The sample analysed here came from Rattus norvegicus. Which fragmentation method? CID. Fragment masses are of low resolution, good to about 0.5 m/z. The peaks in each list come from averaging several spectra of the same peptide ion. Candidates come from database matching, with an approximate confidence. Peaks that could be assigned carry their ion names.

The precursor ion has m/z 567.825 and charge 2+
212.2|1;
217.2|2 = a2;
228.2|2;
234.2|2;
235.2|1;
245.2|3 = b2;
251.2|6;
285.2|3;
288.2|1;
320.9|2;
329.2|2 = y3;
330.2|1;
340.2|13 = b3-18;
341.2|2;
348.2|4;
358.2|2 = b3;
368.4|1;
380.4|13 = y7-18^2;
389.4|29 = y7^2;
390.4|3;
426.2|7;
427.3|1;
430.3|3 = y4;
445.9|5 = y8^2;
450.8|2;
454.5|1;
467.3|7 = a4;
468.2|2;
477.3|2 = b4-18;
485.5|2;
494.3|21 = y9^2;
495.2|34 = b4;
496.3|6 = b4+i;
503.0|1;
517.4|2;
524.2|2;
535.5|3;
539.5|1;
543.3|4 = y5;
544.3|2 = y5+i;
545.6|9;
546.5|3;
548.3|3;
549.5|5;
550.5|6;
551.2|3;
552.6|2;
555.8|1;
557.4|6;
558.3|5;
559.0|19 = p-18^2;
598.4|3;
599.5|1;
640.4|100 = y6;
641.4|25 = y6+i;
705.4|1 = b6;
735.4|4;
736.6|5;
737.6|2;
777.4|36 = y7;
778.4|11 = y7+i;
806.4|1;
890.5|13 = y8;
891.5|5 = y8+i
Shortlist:
- FPLHPLTGPR (very high, 99%)
Calculated monoisotopic mass: 1133.6346 Da | Residues whose order the peaks leave open: G8-R10